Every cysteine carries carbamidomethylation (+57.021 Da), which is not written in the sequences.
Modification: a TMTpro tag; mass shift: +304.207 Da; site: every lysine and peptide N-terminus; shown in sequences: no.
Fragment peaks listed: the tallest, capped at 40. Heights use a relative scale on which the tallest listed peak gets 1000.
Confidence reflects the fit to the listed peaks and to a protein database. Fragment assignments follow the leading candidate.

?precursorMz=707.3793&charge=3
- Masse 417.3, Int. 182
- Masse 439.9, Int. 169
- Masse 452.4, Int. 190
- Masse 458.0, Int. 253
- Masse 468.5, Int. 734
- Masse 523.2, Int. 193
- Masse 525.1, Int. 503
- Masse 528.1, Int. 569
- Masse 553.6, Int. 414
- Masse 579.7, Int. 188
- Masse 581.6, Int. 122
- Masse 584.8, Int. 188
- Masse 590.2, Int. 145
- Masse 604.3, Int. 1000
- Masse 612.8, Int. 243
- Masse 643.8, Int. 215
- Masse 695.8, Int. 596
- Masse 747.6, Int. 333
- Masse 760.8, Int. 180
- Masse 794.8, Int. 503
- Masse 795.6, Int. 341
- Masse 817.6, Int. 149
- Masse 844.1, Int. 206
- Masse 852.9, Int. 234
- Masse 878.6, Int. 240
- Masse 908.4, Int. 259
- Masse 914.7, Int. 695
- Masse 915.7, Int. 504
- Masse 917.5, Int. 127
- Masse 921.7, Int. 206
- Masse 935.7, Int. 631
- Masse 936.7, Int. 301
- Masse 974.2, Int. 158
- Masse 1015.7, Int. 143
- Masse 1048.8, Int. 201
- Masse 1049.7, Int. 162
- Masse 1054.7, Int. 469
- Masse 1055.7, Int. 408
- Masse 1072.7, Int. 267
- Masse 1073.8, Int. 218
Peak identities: 417.3 = y3 | 817.6 = y7 | 914.7 = y8 | 458.0 = y8++ | 1015.7 = y9 | 1072.7 = y10 | 747.6 = b4 | 878.6 = b5 | 439.9 = b5++ | 935.7 = b6 | 1048.8 = b7 | 553.6 = b8++ | 604.3 = b9++ | 695.8 = b11++ | 760.8 = b12++ | 852.9 = b14++ | 915.7 = y8 13C | 936.7 = b6 13C | 1049.7 = b7 13C | 1073.8 = y10 13C
Assignment: ELEAMGLGTPSEAIEIR
Reliability: secure
Modifications: only the fixed ones
Molecular formula: C85[13C]7H155N21[15N]2O31S
Matched intensity: 54%
Bonds covered: 10 of 16
From protein: Isoform 2 of Transforming acidic coiled-coil-containing protein 2 (TACC2, O95359-2)
Position in protein: 317-333
Taxon: Homo sapiens
Order not shown by the fragments: E1-A4, A13-I14, E15-R17

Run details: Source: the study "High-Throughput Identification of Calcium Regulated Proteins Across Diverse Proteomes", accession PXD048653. The sample material stems from Homo sapiens. Experimental condition: strain: HEK293T; material: cell lysate, soluble fraction after heating; treatment: thermal gradient 42-62 °C (PISA). Digest: trypsin. Fragmentation by CID; spectra measured on Orbitrap Eclipse. The fragment scans are low resolution (about ±0.5 m/z).